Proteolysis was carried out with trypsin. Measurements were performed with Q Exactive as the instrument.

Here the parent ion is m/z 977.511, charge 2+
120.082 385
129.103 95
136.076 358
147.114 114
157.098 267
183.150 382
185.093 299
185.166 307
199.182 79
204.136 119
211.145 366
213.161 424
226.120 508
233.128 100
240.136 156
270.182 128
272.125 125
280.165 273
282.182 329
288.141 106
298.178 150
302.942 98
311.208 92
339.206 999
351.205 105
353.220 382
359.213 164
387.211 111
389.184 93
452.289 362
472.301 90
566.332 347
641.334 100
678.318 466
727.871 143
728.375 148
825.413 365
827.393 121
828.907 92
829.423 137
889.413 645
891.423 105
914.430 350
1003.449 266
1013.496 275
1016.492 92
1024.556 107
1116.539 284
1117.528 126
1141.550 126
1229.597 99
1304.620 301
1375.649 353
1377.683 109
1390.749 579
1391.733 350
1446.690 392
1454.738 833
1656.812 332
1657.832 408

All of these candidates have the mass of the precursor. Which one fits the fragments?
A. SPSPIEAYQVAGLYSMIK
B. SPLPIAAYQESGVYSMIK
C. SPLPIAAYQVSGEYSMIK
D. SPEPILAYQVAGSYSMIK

SPLPIAAYQVSGEYSMIK, listed as C. b and y ion matches: 4 for A, 11 for B, 13 for C and 4 for D.

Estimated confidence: high, 99%
Peak assignments:
129.10 → y1-H2O
136.08 → imm. Y
147.11 → y1
157.10 → a2
185.09 → b2
270.18 → a3
280.17 → b3-H2O
282.18 → int. PIA
298.18 → b3
353.22 → int. PIAA
641.33 → y5
827.39 → y7
828.91 → y15^2
914.43 → y8
1013.50 → y9
1141.55 → y10
1304.62 → y11
1375.65 → y12
1446.69 → y13
1656.81 → y15